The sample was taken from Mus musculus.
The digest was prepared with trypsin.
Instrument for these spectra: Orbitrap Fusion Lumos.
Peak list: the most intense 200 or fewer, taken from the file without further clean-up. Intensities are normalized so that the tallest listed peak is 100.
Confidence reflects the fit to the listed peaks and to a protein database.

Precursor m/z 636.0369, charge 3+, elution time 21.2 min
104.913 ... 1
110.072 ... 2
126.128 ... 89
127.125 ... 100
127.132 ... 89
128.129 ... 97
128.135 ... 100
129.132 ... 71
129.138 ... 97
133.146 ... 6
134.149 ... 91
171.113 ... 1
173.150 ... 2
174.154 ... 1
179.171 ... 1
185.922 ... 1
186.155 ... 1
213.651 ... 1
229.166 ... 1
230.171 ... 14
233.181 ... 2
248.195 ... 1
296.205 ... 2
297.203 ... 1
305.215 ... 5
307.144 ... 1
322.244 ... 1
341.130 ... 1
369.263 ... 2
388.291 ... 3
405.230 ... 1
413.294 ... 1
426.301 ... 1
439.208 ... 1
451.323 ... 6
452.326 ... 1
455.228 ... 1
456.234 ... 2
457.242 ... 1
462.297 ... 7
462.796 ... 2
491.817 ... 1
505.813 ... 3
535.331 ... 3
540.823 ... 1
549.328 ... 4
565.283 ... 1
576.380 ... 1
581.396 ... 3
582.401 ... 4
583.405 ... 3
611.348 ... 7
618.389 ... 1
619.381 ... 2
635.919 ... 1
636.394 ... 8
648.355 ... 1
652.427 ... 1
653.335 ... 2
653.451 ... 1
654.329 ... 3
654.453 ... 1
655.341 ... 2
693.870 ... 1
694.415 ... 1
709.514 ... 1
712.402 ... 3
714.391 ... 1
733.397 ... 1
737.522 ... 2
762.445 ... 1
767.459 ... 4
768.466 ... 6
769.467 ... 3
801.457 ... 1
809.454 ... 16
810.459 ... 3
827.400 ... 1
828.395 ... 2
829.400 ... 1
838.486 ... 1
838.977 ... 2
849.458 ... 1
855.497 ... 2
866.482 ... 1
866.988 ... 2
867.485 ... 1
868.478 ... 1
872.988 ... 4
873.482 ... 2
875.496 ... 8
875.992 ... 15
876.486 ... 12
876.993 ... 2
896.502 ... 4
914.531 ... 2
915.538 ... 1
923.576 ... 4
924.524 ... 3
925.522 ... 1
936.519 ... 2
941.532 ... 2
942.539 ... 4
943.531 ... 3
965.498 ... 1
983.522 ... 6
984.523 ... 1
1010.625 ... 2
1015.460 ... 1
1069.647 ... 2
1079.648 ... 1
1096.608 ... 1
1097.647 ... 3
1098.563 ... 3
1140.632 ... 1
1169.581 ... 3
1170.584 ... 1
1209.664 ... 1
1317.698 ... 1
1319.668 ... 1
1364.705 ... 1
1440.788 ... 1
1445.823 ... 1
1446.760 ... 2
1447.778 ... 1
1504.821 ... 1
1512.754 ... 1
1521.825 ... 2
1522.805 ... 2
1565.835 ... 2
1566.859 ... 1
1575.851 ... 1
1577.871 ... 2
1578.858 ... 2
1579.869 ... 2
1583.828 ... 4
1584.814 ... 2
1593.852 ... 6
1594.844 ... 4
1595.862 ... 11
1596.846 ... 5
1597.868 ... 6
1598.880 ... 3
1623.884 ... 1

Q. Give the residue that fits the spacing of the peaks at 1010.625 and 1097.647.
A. Difference 87.022, in line with serine (S) (residue mass 87.032).

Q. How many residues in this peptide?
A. Length: 9 residues.

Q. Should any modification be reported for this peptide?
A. Yes, as follows: a TMTpro tag on the N-terminus, a TMTpro tag on K1, carbamidomethylation on C8 and a TMTpro tag on K9.

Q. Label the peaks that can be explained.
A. y1 +K[TMTpro] 451.323, y2 +C[Carbamidomethyl] 611.348, y3 +T 712.402, y4 +P 809.454, y4^2+ 405.230, y6 +SS 983.522, y7 +D 1098.563, y8 +A 1169.581, b1 +[TMTpro]-K[TMTpro] 737.522, b1^2+ 369.263, b3 +AD 923.576, b3^2+ 462.297, b4 +S 1010.625, b4^2+ 505.813, b5 +S 1097.647, b5^2+ 549.328, y6-H2O 965.498, b5-H2O 1079.648, b5-NH3^2+ 540.823, a1 709.514, a5 1069.647, intact tag 305.215, tag reporter 126.128, tag reporter 127.125, tag reporter 127.132, tag reporter 128.129, tag reporter 128.135, tag reporter 129.132, tag reporter 129.138, tag reporter 133.146, tag reporter 134.149, y1 M+1 452.326, b3^2+ M+1 462.796, y4 M+1 810.459, y6 M+1 984.523, y8 M+1 1170.584

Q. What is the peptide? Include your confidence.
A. [TMTpro]-K[TMTpro]ADSSPTC[Carbamidomethyl]K[TMTpro]
ID confidence: confident, 99%

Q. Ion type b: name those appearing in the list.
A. b1, b3, b4 and b5.

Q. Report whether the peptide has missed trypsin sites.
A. No cut occurred after K1, so the count is 1.